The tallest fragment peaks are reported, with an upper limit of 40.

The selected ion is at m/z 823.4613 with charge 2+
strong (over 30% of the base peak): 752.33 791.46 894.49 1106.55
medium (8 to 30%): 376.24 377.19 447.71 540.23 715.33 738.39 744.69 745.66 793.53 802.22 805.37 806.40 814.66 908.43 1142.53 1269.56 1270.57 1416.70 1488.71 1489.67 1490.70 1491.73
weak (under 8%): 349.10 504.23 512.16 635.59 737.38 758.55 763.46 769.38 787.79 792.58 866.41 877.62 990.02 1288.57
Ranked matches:
1) (tmt)-FYPDRPHQK(tmt), probability 99%
Modified residues: a TMT 6/10/11-plex tag on the N-terminus and a TMT 6/10/11-plex tag on K9 | Molecular formula: C71[13C]8H118N18[15N]2O18 | Precursor error: -3.7 ppm | Share of listed intensity explained: 46% | Bonds covered: 6 of 8 | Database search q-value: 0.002 | Protein: Ubiquitin carboxyl-terminal hydrolase 7 (USP7, Q93009) | Position in protein: 105-113 | Taxon: Homo sapiens | Observed mass: 1644.908 Da | Order not shown by the fragments: P3-D4, P6-H7
Assigned peaks:
a1+: 349.10
y1+: 376.24
b1+: 377.19
y5++: 447.71
y2+: 504.23
a2+: 512.16
b2+: 540.23
y4+: 738.39
b4+: 752.33
prec-H2O++: 814.66
y5+: 894.49
b5+: 908.43
y7+: 1106.55
b7+: 1142.53
y8+: 1269.56
b8+: 1270.57

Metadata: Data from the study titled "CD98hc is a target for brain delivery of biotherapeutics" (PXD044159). Sample origin: Homo sapiens. Proteolysis: trypsin. The peptide ions were fragmented by CID; the mass spectrometer was Orbitrap Fusion. The fragment scans are low resolution (about ±0.5 m/z).